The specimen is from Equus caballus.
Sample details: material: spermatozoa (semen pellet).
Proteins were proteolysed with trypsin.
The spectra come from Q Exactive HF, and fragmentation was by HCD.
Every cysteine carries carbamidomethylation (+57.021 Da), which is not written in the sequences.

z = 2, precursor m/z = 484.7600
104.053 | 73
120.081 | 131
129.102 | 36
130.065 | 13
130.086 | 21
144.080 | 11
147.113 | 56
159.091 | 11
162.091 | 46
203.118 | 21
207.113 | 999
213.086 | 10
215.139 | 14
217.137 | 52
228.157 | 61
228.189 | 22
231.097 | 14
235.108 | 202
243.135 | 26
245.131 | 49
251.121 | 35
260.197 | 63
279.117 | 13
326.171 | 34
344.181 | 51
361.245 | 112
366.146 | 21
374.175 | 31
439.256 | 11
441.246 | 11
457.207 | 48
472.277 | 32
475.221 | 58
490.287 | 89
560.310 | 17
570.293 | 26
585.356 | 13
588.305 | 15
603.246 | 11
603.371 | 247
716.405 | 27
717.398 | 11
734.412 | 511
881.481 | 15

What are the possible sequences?
* SFMLETLK (99%)

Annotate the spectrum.
207.11: a2
734.41: y6
603.37: y5
235.11: b2
120.08: imm. F
361.25: y3
490.29: y4
104.05: imm. M
260.20: y2
475.22: MLET internal
147.11: y1
217.14: ML-CO internal
344.18: LET internal
245.13: ML internal
129.10: y1-H2O
251.12: FM-CO internal
326.17: LET-H2O internal
472.28: y4-H2O
374.18: MLE internal
716.41: y6-H2O
243.14: LE internal
366.15: b3
130.09: y1-NH3
881.48: y7
231.10: ET internal
215.14: TL internal
279.12: FM internal
585.36: y5-H2O
441.25: y7^2+
213.09: ET-H2O internal

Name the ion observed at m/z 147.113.
The peak at m/z 147.113 is the ion y1, which here means the last residue (K), charge 1+.